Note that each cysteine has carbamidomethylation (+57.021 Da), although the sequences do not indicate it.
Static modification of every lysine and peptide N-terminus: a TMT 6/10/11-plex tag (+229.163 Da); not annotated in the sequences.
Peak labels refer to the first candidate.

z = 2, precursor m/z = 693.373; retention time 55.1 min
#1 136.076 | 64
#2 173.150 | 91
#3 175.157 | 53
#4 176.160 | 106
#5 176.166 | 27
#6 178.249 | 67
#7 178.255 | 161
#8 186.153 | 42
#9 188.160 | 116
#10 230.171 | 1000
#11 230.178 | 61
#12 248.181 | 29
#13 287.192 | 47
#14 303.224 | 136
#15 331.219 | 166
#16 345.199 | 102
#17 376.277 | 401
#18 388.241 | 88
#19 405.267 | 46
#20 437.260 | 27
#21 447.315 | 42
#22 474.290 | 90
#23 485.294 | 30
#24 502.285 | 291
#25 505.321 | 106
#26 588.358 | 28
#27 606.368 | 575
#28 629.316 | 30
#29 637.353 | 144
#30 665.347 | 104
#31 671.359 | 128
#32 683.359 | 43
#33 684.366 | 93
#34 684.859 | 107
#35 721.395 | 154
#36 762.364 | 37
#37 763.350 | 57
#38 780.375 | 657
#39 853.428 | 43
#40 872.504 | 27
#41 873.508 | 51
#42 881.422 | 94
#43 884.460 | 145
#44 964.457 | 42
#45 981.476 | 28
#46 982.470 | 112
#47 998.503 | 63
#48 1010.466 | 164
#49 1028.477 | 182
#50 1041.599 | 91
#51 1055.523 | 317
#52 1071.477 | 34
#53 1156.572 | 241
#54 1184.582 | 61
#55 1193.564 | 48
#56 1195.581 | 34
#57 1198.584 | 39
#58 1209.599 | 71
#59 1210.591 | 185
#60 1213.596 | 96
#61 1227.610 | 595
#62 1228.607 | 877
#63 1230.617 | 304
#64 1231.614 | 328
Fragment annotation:
- imm Y, 136.076
- tag ion, 230.171
- a1, 303.224
- b1, 331.219
- y1, 376.277
- b2, 388.241
- a3, 474.290
- b3, 502.285
- y2, 505.321
- y3-H2O, 588.358
- y3, 606.368
- a4, 637.353
- b4, 665.347
- p-H2O++, 684.366
- p-NH3++, 684.859
- y4, 721.395
- b5-H2O, 762.364
- b5-NH3, 763.350
- b5, 780.375
- a6, 853.428
- b6, 881.422
- y5, 884.460
- y6-NH3, 981.476
- a7, 982.470
- y6, 998.503
- b7, 1010.466
- y7, 1055.523
Proposed peptide: TGNYDTEK
Probability correct: 0.99
Elemental formula: C54[13C]8H98N12[15N]2O21 | Share of listed intensity explained: 54% | Bonds covered: 7 of 7 | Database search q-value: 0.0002 | From protein: LL-diaminopimelate aminotransferase (dapL, Q18T09) | Location: 145-152 | Observed mass: 1384.731 Da | Order not shown by the fragments: none

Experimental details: The sample comes from Desulfitobacterium hafniense DCB-2. Conditions of this sample: strain: DCB-2; material: cells; extract: OFF-Gel peptide fraction; fraction: 02. Protease used: trypsin. The spectra come from Orbitrap Fusion Lumos, and fragmentation was by HCD.